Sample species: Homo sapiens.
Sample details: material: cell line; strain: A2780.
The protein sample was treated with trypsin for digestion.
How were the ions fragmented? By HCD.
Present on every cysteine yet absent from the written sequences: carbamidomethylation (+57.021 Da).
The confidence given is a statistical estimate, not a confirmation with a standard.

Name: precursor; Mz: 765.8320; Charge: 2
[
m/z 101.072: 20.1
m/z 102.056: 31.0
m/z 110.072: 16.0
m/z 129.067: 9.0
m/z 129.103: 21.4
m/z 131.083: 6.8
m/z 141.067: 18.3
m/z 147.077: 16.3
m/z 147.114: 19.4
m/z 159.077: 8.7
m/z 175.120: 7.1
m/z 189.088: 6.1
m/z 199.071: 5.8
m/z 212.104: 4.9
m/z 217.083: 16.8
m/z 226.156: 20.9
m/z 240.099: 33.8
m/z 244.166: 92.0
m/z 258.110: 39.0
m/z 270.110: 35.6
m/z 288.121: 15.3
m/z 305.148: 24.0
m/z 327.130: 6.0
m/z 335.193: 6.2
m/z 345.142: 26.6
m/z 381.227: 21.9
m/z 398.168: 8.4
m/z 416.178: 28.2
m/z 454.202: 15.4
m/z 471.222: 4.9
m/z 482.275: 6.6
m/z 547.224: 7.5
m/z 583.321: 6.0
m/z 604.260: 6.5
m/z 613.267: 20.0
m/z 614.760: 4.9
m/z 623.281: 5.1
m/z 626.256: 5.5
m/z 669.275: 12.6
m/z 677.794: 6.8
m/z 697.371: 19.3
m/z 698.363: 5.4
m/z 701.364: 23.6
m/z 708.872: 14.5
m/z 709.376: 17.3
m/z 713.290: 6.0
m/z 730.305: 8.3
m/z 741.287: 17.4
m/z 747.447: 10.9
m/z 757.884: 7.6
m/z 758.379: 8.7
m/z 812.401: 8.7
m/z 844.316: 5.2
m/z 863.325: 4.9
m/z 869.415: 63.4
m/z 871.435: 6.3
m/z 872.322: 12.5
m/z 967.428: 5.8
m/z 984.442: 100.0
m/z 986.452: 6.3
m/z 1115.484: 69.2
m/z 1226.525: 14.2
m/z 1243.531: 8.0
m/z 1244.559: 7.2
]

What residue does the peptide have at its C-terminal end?
Lysine (K)

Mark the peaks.
101.072,imm(Q)
102.056,imm(E)
110.072,imm(H)
129.103,y_1-18
131.083,a_2
141.067,b_2-18
147.114,y_1
159.077,b_2
189.088,SE-28 internal
199.071,SE-18 internal
217.083,SE internal
226.156,y_2-18
240.099,EQ-18 internal
244.166,y_2
258.110,EQ internal
270.110,b_3-18
288.121,b_3
327.130,SEQ-18 internal
345.142,SEQ internal
381.227,y_3
398.168,b_4-18
416.178,b_4
482.275,y_4
547.224,b_5
583.321,y_5
613.267,y_11-18^2
677.794,y_12-18^2
697.371,y_6
730.305,y_13^2
812.401,y_7
869.415,y_8
967.428,y_9-17
984.442,y_9
1115.484,y_10
1226.525,y_11-17
1243.531,y_11

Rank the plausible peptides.
ASEQMDGDNTTHPK
Confidence: 99%

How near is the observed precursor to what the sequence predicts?
Since the calculated m/z is 765.8281, the error works out to +5.1 ppm.

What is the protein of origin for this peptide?
G patch domain-containing protein 8 (GPATCH8, Q9UKJ3), residues 416 to 429.

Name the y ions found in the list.
y1, y2, y3, y4, y5, y6, y7, y8, y9, y10, y11 and y13.